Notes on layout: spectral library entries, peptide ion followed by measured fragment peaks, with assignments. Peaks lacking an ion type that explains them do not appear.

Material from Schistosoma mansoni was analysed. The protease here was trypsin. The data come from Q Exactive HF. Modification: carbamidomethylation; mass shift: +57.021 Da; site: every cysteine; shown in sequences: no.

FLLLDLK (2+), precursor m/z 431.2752
84.081 5 imm K-NH3
86.097 77 imm L/I
120.081 100 imm F
129.102 17 y1-H2O
130.086 4 y1-NH3
147.112 11 y1
233.164 43 a2
242.185 4 y2-H2O
260.196 31 y2
261.160 8 b2
342.201 24 internal-LLD
375.224 8 y3
488.309 7 y4
601.390 41 y5
Confidence: confident, 99%

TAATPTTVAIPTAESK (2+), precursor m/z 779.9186
129.102 4 y1-H2O
145.097 16 a2
147.112 4 y1
171.113 4 internal-VA
173.092 40 b2
181.097 7 internal-TP-H2O
199.107 13 internal-TP
201.123 2 internal-TV
226.118 3 b3-H2O
234.144 3 y2
244.129 20 b3
282.144 8 internal-TPT-H2O
300.155 6 internal-TPT
327.166 7 b4-H2O
345.177 11 b4
399.187 6 internal-PTAE
399.223 5 internal-PTTV
434.223 2 y4
470.260 11 internal-PTTVA
583.345 4 internal-PTTVAI
614.313 6 y6-H2O
632.323 100 y6
745.406 18 y7
816.445 32 y8
915.510 9 y9
1016.556 12 y10
1117.605 5 y11
1196.639 2 b13
1214.654 42 y12
Confidence: confident, 99%

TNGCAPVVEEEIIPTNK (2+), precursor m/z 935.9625
129.102 3 y1-H2O
133.043 3 imm C(cam)
147.112 4 y1
169.133 9 internal-PV-CO
197.128 4 internal-PV
198.086 3 b2-H2O
216.097 14 b2
261.155 12 y2
273.119 9 b3
289.095 2 internal-GCA
296.197 4 internal-PVV
313.148 5 internal-PTN
332.101 3 internal-NGC
362.203 4 y3
425.239 6 internal-PVVE
441.243 9 y4-H2O
459.255 100 y4
486.174 5 b5-H2O
572.338 14 y5
683.322 23 internal-PVVEEE
1072.551 7 y9
1367.740 54 y12
Confidence: confident, 99%